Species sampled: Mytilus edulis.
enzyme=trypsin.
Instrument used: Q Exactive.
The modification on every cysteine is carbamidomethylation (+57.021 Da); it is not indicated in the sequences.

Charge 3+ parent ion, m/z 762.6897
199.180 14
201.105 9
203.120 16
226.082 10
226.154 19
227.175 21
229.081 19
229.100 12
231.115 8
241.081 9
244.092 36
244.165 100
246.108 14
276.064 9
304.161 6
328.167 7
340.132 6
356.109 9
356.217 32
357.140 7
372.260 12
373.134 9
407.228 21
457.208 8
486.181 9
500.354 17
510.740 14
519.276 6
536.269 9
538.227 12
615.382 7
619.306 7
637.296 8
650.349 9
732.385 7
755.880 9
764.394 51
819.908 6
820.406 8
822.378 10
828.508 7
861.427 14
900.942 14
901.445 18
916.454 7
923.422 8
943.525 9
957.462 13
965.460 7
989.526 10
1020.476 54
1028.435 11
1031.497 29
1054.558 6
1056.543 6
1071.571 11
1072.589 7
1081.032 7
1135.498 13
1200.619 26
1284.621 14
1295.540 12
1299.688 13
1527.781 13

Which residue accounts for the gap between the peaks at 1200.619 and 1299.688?
With a residue mass of 99.068, valine (V) matches the gap of 99.069.

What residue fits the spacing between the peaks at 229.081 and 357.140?
gap=128.059; residue=glutamine (Q); residue mass=128.059

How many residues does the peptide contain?
20 amino acid residues.

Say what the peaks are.
244.17 y2; 372.26 y3; 500.35 y4; 615.38 y5; 943.53 y8; 1071.57 y9; 1200.62 y10; 1299.69 y11; 650.35 y11(2+); 1527.78 y13; 764.39 y13(2+); 900.94 y16(2+); 965.46 y17(2+); 229.08 b2; 357.14 b3; 486.18 b4; 226.15 y2-H2O; 1054.56 y9-NH3; 755.88 y13-NH3(2+); 819.91 y14-H2O(2+); 820.41 y14-NH3(2+); 201.11 int. PM-CO; 203.12 int. MV-CO; 229.10 int. PM; 231.12 int. MV; 244.09 int. DQ; 328.17 int. PMV; 373.13 int. DQE; 457.21 int. EPMV; 901.45 y16(2+) iso1

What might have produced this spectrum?
1. (ac)-ADQEGSEPMVEQDNVDKKPK (confidence 99%)